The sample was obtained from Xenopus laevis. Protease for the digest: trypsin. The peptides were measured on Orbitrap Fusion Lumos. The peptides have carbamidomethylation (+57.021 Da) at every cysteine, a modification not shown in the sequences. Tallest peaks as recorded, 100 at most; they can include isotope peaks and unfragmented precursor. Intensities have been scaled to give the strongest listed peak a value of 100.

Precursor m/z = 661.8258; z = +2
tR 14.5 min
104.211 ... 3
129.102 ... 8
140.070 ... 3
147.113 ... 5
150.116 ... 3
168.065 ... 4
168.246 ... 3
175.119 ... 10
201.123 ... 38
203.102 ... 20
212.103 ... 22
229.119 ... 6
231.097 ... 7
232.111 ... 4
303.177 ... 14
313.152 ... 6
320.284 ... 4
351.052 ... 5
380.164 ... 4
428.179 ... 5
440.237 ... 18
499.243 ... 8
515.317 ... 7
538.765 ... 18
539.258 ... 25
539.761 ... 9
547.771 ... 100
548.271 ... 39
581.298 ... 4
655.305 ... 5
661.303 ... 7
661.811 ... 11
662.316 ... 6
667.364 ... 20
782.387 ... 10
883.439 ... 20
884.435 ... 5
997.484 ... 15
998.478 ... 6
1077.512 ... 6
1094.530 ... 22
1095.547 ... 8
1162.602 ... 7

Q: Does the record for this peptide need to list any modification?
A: Negative.

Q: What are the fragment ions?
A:
- 175.119: y1+
- 303.177: y2+
- 440.237: y3+
- 667.364: y5+
- 782.387: y6+
- 883.439: y7+
- 997.484: y8+
- 499.243: y8++
- 1094.530: y9+
- 547.771: y9++
- 229.119: b2+
- 1077.512: y9-NH3+
- 538.765: y9-H2O++
- 539.258: y9-NH3++
- 201.123: a2+
- 212.103: internal PN
- 313.152: internal PNT
- 428.179: internal PNTD
- 655.305: internal PNTDNI
- 539.761: y9-NH3++ M+1
- 548.271: y9++ M+1
- 884.435: y7+ M+1

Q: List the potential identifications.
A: DLPNTDNIHQR (prob. 99%)